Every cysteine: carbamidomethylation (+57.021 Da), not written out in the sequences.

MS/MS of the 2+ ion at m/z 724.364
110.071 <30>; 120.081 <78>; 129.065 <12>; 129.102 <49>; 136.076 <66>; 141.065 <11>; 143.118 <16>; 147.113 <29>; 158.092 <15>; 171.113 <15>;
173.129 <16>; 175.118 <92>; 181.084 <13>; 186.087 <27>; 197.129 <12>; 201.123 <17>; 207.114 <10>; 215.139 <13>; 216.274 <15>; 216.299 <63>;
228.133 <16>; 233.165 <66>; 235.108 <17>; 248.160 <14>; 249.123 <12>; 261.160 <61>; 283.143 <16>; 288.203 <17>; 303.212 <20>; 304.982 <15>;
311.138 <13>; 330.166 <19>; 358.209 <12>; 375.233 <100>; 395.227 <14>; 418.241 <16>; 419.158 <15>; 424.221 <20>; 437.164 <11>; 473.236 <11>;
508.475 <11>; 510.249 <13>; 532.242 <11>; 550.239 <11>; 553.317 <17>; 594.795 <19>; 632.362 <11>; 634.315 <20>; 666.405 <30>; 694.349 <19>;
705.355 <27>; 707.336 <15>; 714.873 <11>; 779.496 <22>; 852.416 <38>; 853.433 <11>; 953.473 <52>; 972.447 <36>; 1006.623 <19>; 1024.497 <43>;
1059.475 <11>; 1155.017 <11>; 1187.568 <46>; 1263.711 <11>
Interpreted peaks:
  147.113 y1
  303.212 y2
  418.241 y3
  634.315 y5
  705.355 y6
  852.416 y7
  953.473 y8
  1024.497 y9
  1187.568 y10
  261.160 b2
  424.221 b3
  129.102 y1-H2O
  233.165 a2
  120.081 immonium F
  136.076 immonium Y
Putative peptide: IFYATFATDDRK (almost certain)
PTMs: none
Monoisotopic mass: 1446.7143 Da
Share of listed intensity explained: 39%
Cleavages seen: 9 of 11
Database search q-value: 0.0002
Residues whose order the peaks leave open: I1-F2, T8-D9

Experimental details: Digestion was done with trypsin. The instrument in this experiment was Q Exactive HF-X; ions were fragmented by HCD.